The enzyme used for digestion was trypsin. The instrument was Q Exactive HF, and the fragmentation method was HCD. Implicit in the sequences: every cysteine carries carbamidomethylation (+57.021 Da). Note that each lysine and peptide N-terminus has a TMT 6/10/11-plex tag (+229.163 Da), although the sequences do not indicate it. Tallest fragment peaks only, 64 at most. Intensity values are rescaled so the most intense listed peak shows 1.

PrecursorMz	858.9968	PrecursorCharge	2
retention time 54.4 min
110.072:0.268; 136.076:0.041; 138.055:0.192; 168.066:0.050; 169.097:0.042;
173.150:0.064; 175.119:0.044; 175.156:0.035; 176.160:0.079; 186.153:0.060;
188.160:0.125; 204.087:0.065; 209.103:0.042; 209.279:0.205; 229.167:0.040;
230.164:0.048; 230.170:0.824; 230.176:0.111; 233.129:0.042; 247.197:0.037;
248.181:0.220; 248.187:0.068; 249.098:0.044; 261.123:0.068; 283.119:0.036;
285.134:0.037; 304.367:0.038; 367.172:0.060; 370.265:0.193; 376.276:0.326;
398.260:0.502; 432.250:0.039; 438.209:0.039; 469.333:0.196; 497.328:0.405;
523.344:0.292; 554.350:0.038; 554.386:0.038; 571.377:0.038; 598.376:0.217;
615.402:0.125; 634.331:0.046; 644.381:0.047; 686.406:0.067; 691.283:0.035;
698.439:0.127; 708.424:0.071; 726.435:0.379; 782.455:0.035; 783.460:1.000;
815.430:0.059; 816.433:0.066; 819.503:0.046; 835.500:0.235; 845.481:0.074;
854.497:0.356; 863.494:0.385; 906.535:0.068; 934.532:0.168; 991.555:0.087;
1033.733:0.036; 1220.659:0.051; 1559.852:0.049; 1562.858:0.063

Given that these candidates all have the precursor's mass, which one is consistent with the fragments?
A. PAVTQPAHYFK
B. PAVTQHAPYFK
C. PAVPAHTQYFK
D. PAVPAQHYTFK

Option: B; peptide: PAVTQHAPYFK.

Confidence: very high, 99%
What each peak is: 783.46 y4; 230.17 tag ion; 398.26 b2; 497.33 b3; 863.49 b6; 726.44 b5; 854.50 y5; 376.28 y1; 523.34 y2; 110.07 immonium H; 835.50 a6; 598.38 b4; 469.33 a3; 370.27 a2; 934.53 b7; 698.44 a5; 991.56 y6; 845.48 b6-H2O; 708.42 b5-H2O; 906.54 a7; 261.12 internal-PY; 686.41 y3; 367.17 internal-TQH; 1220.66 y8; 209.10 internal-HA; 169.10 internal-AP; 233.13 internal-PY-CO; 136.08 immonium Y; 432.25 b6²⁺; 438.21 internal-TQHA